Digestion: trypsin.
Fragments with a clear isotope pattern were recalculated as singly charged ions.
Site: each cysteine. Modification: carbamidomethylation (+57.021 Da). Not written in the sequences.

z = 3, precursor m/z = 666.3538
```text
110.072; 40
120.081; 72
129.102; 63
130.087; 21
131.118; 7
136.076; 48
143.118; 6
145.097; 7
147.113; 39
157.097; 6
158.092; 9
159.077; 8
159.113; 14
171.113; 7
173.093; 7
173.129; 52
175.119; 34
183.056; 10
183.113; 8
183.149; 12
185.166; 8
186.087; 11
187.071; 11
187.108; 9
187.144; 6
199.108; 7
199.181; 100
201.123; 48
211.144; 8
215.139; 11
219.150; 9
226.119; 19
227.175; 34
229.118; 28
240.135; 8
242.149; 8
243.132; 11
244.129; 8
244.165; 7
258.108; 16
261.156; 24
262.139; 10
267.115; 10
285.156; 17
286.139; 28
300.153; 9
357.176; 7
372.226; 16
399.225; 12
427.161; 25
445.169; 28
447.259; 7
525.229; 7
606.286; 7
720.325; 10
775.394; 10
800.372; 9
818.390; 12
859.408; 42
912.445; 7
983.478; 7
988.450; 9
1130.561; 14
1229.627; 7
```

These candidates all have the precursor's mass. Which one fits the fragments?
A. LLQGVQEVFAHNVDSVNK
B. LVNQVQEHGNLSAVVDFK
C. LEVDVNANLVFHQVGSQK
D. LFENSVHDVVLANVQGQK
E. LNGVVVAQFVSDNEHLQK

Option A, LLQGVQEVFAHNVDSVNK. Tally of matched b and y ions: 8 for A, 1 for B, 2 for C, 2 for D and 2 for E.

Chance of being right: 0.99
Peak identities:
imm. H	110.072
imm. F	120.081
y1-H2O	129.102
y1-NH3	130.087
y1	147.113
a2	199.181
b2	227.175
y2-NH3	244.129
y2	261.156
internal QGV	285.156
internal VQE	357.176
y4	447.259
y7	775.394
y8	912.445
y10	1130.561
y11	1229.627